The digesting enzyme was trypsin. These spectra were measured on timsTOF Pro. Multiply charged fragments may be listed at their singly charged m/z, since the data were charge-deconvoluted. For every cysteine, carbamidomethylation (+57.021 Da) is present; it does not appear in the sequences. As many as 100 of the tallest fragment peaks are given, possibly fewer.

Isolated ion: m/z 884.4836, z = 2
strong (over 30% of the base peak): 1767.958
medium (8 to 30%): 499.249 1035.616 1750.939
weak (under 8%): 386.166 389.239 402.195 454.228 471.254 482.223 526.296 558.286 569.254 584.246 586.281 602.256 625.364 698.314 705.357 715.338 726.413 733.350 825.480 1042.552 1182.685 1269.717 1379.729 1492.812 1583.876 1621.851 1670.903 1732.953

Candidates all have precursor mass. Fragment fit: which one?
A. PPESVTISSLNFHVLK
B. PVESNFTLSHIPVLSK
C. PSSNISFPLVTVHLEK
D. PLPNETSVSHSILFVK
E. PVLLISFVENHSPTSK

C: PSSNISFPLVTVHLEK. b and y ions with a match: 3 for A, 2 for B, 18 for C, 2 for D and 2 for E.

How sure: 0.99
Fragment annotation:
389.239: y3
526.296: y4
625.364: y5
726.413: y6
825.480: y7
1035.616: y9
1182.685: y10
1269.717: y11
1583.876: y14
1670.903: y15
386.166: b4
499.249: b5
586.281: b6
733.350: b7
1042.552: b10
1379.729: b13
1492.812: b14
1621.851: b15
482.223: b5-NH3
569.254: b6-NH3
715.338: b7-H2O
471.254: a5
558.286: a6
705.357: a7
1767.958: p
402.195: int(SSNI)